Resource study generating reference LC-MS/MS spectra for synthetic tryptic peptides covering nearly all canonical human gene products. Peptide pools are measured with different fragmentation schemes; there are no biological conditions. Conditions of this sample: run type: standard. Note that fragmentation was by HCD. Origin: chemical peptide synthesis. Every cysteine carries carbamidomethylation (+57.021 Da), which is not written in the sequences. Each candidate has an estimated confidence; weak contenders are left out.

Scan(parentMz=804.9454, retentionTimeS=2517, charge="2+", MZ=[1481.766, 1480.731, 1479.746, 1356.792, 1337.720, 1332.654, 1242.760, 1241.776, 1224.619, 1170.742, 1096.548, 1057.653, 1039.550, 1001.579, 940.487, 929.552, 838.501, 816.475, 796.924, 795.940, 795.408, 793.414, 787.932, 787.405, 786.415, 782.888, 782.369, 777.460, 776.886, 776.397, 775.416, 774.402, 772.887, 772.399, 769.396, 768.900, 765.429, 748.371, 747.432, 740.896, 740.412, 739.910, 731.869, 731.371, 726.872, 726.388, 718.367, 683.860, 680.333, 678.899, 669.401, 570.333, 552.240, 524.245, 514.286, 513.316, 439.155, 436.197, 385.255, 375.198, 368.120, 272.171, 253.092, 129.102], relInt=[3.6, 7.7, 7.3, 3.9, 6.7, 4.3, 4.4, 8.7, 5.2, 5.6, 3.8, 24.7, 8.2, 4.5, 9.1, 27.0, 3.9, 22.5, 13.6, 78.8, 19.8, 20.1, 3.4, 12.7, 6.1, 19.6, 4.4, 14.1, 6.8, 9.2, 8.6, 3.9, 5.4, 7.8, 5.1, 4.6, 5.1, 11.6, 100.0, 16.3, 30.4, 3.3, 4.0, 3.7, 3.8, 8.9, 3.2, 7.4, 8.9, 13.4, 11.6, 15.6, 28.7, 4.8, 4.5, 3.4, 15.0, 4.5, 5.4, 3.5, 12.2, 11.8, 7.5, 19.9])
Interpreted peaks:
m/z 272.17: y2+
m/z 385.26: y3+
m/z 513.32: y4+
m/z 570.33: y5+
m/z 669.40: y6+
m/z 816.48: y7+
m/z 929.55: y8+
m/z 1057.65: y9+
m/z 1170.74: y10+
m/z 1241.78: y11+
m/z 1356.79: y12+
m/z 678.90: y12++
m/z 747.43: y13++
m/z 253.09: b2+
m/z 368.12: b3+
m/z 439.16: b4+
m/z 552.24: b5+
m/z 680.33: b6+
m/z 793.41: b7+
m/z 940.49: b8+
m/z 1039.55: b9+
m/z 1224.62: b11+
m/z 1337.72: b12+
m/z 775.42: b7-H2O+
m/z 776.40: b7-NH3+
m/z 524.25: a5+
m/z 795.94: p-H2O++
Rank 1: DHDAIKLFVGQIPR, probability 0.99
Mods: none
Theoretical neutral mass: 1607.8784 Da
Share of listed intensity explained: 62%
Cleavages seen: 12 of 13
Observed mass: 1607.876 Da
Order not shown by the fragments: P13-R14